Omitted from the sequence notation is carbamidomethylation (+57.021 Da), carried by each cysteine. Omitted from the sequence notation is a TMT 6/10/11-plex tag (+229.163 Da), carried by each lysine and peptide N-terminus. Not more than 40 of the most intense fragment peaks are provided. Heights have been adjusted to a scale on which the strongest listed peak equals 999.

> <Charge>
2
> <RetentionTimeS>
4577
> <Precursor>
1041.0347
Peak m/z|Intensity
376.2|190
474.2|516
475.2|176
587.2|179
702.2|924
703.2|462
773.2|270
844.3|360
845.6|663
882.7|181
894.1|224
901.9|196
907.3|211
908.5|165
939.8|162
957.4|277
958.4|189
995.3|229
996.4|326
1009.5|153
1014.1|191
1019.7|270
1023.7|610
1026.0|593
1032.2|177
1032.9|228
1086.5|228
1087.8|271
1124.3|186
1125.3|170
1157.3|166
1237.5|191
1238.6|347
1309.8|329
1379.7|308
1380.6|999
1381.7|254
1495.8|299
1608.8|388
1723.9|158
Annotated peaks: 995.3: y8, 1124.3: y9 +E, 1237.5: y10 +I, 1379.7: y12 +AA, 474.2: b2 +ED, 587.2: b3 +I, 702.2: b4 +D, 773.2: b5 +A, 844.3: b6 +A, 957.4: b7 +I, 1086.5: b8 +E, 1032.2: prec-H2O++, 1032.9: prec-NH3++, 475.2: b2 isotope, 703.2: b4 isotope, 958.4: b7 isotope
Candidates, best first:
1) EDIDAAIETYNLLSER	0.99
Calculated mass: 2080.0527 Da
Mass error: +1.0 ppm
Share of listed intensity explained: 39%
Protein match: Ribonucleoside-diphosphate reductase large subunit (RRM1, P23921)
Species: Homo sapiens
Measured neutral mass: 2080.055 Da
Stretches of unproven order: E1-D2, T9-R16

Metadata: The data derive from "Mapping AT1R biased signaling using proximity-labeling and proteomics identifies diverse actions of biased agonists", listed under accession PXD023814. Taxonomy: Homo sapiens. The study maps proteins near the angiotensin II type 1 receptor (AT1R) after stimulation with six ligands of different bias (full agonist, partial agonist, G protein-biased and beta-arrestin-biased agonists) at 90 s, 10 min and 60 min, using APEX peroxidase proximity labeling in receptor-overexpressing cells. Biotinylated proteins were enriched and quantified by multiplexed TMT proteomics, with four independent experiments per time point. Sample conditions: material: cells (streptavidin-enriched proximity-labeled proteins); genotype: doxycycline-inducible AT1R-APEX overexpression; extract: biotin-streptavidin enrichment; method: TMT multiplexed labeling, Orbitrap. Digestion: trypsin. Precursors were fragmented using CID. Fragment m/z values are accurate only to about 0.5.